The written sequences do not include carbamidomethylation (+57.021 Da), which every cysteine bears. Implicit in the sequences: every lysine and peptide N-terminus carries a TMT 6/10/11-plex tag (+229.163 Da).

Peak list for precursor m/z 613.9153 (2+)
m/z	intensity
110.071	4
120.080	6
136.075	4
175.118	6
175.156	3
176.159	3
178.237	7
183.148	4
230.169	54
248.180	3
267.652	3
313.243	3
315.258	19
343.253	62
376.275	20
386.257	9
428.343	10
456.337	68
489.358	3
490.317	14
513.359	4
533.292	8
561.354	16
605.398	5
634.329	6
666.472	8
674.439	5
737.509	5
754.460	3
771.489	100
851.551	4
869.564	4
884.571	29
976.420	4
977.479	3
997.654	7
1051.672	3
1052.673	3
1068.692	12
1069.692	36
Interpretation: LLPLANK (99%)
Modifications: only the fixed ones
Intensity explained: 74%
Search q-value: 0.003
Source protein: Chromosome 11 open reading frame 54 (CD1H11orf54, A0ABI7XIT2)
Residues: 51-57
Taxon: Felis catus
Specificity: one end was not made by the enzyme
Order taken from the database: none
Annotation:
110.071	4	?
120.080	6	?
136.075	4	?
175.118	6	?
175.156	3	?
176.159	3	?
178.237	7	?
183.148	4	?
230.169	54	intact tag
248.180	3	?
267.652	3	?
313.243	3	?
315.258	19	a1
343.253	62	b1
376.275	20	y1
386.257	9	?
428.343	10	a2
456.337	68	b2
489.358	3	?
490.317	14	y2
513.359	4	?
533.292	8	?
561.354	16	y3
605.398	5	precursor-17^2+
634.329	6	?
666.472	8	b4
674.439	5	y4
737.509	5	b5
754.460	3	y5-17
771.489	100	y5
851.551	4	b6
869.564	4	?
884.571	29	y6
976.420	4	?
977.479	3	?
997.654	7	?
1051.672	3	?
1052.673	3	?
1068.692	12	?
1069.692	36	?

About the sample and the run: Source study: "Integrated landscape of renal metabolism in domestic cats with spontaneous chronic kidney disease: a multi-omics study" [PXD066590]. Organism: Felis catus. Recorded for this sample: material: kidney cortex. Proteins were subjected to digestion with trypsin. Which instrument? Orbitrap Fusion Lumos.